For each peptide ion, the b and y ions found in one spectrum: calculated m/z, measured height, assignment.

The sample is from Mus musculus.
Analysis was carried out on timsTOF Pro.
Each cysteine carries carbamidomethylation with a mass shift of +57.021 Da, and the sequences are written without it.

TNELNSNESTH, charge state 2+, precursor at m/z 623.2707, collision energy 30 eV
345.140,73 [b3]
473.199,48 [y4]
572.267,44 [b5]
674.274,45 [y6]
788.317,100 [y7]
901.401,71 [y8]
1030.444,47 [y9]

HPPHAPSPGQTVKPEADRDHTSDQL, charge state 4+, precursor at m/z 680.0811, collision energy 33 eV
319.164,44 [b6++]
332.172,83 [b3]
439.717,100 [b9++]
462.219,58 [y4]
469.231,66 [b4]
503.746,54 [b10++]
540.268,87 [b5]
554.270,78 [b11++]
603.804,73 [b12++]
637.320,46 [b6]
692.310,93 [y12++]
724.353,64 [b7]
756.358,52 [y13++]
780.900,42 [b15++]
815.353,78 [y7]
856.416,36 [y15++]
873.932,79 [b17++]
878.427,22 [b9]
920.445,51 [y16++]
948.956,50 [y17++]
997.482,79 [y18++]
1006.485,60 [b10]
1040.998,30 [y19++]
1089.525,69 [y20++]

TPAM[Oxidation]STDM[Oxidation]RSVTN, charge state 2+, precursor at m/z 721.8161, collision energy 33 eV
417.180,83 [b4]
420.209,21 [y4]
504.212,20 [b5]
576.310,57 [y5]
605.260,100 [b6]
720.287,40 [b7]
723.345,84 [y6]
838.372,49 [y7]
939.420,43 [y8]
1026.452,41 [y9]

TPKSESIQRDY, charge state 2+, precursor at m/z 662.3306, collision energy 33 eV
327.203,62 [b3]
543.277,82 [b5]
581.268,74 [y4]
630.309,12 [b6]
694.352,62 [y5]
743.393,61 [b7]
781.384,100 [y6]
910.427,62 [y7]
997.458,99 [y8]

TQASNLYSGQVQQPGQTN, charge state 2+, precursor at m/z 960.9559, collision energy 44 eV
516.241,100 [y5]
615.310,38 [b6]
644.300,32 [y6]
772.358,70 [y7]
778.373,7 [b7]
865.405,7 [b8]
871.427,41 [y8]
922.427,35 [b9]
1050.485,7 [b10]

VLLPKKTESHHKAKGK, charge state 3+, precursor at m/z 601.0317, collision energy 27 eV
326.244,44 [b3]
334.714,56 [y6++]
531.361,37 [y5]
567.338,52 [b10++]
625.852,92 [y11++]
635.867,60 [b11++]
668.420,40 [y6]
689.899,65 [y12++]
699.914,19 [b12++]
738.426,90 [y13++]
794.968,100 [y14++]
799.480,52 [b14++]
851.510,53 [y15++]
892.511,44 [y8]
909.577,50 [b8]

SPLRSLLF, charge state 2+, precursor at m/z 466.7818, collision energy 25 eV
298.176,6 [b3]
454.277,8 [b4]
479.286,3 [y4]
541.309,36 [b5]
635.388,16 [y5]
654.393,100 [b6]
748.472,26 [y6]
767.477,87 [b7]
845.524,12 [y7]

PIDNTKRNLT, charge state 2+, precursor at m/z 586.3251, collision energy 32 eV
326.171,77 [b3]
503.294,84 [y4]
541.262,68 [b5]
631.389,86 [y5]
732.436,77 [y6]
846.479,100 [y7]
961.506,56 [y8]
1074.590,30 [y9]

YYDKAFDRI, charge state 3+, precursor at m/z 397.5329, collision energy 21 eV
321.150,26 [b5++]
327.134,14 [b2]
375.219,28 [y6++]
403.230,35 [y3]
432.732,34 [y7++]
442.161,17 [b3]
514.264,100 [y8++]
550.298,30 [y4]
570.256,14 [b4]
621.336,52 [y5]
641.293,13 [b5]
749.430,30 [y6]
864.457,16 [y7]

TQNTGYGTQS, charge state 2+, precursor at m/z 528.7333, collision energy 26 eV
344.156,100 [b3]
392.178,75 [y4]
445.204,91 [b4]
502.226,75 [b5]
555.241,57 [y5]
665.289,59 [b6]
713.310,72 [y7]
722.310,14 [b7]
823.358,32 [b8]
827.353,77 [y8]